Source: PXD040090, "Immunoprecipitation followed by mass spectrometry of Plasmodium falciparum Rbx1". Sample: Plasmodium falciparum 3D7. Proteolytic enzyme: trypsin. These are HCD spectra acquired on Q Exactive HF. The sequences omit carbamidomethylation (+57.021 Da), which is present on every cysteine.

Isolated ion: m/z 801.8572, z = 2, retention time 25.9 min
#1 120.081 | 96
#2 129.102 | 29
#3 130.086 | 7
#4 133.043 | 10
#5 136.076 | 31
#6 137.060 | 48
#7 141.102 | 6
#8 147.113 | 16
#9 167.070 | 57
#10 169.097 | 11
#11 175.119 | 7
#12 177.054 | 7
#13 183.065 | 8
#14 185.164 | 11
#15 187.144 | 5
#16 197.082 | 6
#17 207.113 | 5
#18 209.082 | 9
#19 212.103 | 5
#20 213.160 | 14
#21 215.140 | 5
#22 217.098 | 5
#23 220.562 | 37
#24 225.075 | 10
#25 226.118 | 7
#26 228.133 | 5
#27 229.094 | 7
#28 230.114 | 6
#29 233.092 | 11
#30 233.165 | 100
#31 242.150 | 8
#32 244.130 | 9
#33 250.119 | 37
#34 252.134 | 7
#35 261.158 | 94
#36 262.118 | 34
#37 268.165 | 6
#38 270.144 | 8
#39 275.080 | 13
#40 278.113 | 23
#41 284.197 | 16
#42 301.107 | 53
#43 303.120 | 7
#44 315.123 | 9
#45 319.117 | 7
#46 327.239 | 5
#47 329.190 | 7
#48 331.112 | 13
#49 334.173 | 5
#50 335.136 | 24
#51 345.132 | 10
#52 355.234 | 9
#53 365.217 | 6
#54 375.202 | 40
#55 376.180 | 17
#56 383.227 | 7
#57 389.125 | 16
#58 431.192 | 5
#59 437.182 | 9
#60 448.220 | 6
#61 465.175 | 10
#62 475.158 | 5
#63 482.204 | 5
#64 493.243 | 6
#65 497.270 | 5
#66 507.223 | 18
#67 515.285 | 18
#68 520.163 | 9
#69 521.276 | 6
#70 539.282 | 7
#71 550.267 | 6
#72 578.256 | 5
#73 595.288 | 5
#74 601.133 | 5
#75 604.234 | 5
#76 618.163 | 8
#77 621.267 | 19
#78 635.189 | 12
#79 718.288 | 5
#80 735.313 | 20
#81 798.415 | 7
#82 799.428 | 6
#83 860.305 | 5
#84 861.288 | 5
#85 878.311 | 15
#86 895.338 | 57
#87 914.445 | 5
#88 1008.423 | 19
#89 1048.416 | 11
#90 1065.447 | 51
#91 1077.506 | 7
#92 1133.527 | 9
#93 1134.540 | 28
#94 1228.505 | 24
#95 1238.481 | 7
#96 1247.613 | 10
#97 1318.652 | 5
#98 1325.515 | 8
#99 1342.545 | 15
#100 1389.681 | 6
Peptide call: IFNYGICNNMDNK, probability 99%
PTMs: only the fixed ones | Chemical formula: C68H103N19O22S2 | Share of listed intensity explained: 58% | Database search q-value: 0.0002
Fragment annotation: 147.113 (y(1)), 376.180 (y(3)), 507.223 (y(4)), 621.267 (y(5)), 735.313 (y(6)), 895.338 (y(7)), 1008.423 (y(8)), 1065.447 (y(9)), 1228.505 (y(10)), 261.158 (b(2)), 375.202 (b(3)), 595.288 (b(5)), 1342.545 (b(11)), 129.102 (y(1)-18), 130.086 (y(1)-17), 244.130 (y(2)-17), 604.234 (y(5)-17), 718.288 (y(6)-17), 878.311 (y(7)-17), 1048.416 (y(9)-17), 578.256 (b(5)-17), 1325.515 (b(11)-17), 233.165 (a(2)), 229.094 (internal NN), 250.119 (internal NY-28), 262.118 (internal FN), 275.080 (internal CN), 278.113 (internal NY), 334.173 (internal YGI), 335.136 (internal NYG), 389.125 (internal CNN), 448.220 (internal NYGI), 475.158 (internal NNMD), 482.204 (internal FNYG), 520.163 (internal CNNM), 120.081 (immonium F), 133.043 (immonium C(cam)), 136.076 (immonium Y)